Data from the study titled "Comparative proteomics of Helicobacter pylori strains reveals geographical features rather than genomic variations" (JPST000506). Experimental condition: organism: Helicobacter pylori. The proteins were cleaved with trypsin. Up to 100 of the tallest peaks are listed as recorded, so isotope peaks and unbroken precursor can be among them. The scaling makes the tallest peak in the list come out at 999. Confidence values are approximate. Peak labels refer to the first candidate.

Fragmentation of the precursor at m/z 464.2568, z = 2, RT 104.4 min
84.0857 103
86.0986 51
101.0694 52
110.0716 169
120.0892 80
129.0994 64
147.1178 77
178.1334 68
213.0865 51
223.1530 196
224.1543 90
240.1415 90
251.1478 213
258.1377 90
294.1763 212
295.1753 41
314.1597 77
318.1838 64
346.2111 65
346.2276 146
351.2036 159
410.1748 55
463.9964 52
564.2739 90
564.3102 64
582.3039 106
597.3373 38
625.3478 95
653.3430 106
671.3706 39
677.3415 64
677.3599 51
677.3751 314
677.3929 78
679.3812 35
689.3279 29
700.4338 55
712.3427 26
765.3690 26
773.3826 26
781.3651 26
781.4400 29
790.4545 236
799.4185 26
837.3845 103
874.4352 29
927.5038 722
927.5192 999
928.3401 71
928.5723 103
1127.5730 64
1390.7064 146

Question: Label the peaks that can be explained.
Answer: 86.0986 imm. L/I, 101.0694 imm. Q, 110.0716 imm. H, 223.1530 a2, 251.1478 b2, 346.2111 y3, 346.2276 b3-H2O, 564.2739 y5, 582.3039 b5, 625.3478 a6, 653.3430 b6, 677.3599 y6, 790.4545 y7, 927.5038 p

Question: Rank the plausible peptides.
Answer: HLISMAQK
Posterior probability: 0.98

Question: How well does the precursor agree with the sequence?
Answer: From the calculated m/z, 464.2577, an error of -1.9 ppm follows.

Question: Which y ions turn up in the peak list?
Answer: y3, y5, y6 and y7.

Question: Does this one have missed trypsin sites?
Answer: No site was missed.

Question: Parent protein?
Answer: Endonuclease III (nth, A0AAN1K0L1, Helicobacter pylori), residues 96 to 103; the same sequence is also encoded elsewhere (other genes: 1).